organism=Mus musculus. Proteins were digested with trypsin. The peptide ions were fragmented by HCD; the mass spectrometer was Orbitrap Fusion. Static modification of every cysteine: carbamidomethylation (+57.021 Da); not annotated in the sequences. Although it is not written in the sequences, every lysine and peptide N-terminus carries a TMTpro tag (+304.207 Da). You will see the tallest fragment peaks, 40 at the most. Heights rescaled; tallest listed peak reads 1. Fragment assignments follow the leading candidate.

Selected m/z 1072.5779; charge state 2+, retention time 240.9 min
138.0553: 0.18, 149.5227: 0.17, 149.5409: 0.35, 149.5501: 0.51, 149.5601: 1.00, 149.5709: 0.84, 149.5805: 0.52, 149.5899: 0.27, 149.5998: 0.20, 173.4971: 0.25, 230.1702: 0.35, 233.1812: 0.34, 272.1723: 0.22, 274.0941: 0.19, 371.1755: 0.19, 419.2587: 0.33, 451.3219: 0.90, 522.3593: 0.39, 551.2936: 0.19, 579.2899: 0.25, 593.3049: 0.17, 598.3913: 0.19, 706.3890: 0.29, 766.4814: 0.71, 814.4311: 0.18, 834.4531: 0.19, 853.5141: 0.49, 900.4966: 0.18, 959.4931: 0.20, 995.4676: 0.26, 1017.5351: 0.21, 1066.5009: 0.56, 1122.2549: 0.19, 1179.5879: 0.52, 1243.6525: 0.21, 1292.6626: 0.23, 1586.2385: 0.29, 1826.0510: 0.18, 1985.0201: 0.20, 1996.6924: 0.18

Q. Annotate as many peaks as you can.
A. y1+ +K (451.3219); y2+ +A (522.3593); y5+ +CAF (900.4966); b1+ +N (419.2587); b2+ +C (579.2899); b6+ (1017.5351); a2+ (551.2936)

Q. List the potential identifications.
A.
1) NCPLIDNICAFAK 99%

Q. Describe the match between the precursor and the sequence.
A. Theoretical m/z 1072.5780; mass error -0.1 ppm.

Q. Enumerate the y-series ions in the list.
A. y1, y2 and y5.

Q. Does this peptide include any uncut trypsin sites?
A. No missed sites.

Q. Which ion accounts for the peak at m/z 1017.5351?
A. m/z 1017.5351, ion b6+, the first 6 residues (NCPLID), charge 1+.